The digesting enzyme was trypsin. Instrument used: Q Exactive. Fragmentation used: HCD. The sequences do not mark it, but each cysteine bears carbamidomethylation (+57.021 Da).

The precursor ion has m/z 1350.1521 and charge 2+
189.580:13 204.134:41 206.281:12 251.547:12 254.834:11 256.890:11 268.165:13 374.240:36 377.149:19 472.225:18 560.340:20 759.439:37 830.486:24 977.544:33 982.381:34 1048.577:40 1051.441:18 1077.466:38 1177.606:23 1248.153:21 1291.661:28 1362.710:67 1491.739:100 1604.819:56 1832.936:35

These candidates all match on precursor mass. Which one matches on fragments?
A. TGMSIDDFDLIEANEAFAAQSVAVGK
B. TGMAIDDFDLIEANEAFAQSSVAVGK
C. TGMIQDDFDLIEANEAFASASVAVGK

A

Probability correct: 0.99
Interpreted peaks: y2+ (204.134) | y4+ (374.240) | b4+ (377.149) | b5-H2O+ (472.225) | y6+ (560.340) | y8+ (759.439) | y10+ (977.544) | b9+ (982.381) | y11+ (1048.577) | b10-H2O+ (1077.466) | y12+ (1177.606) | y13+ (1291.661) | y14+ (1362.710) | y15+ (1491.739) | y16+ (1604.819) | y18+ (1832.936)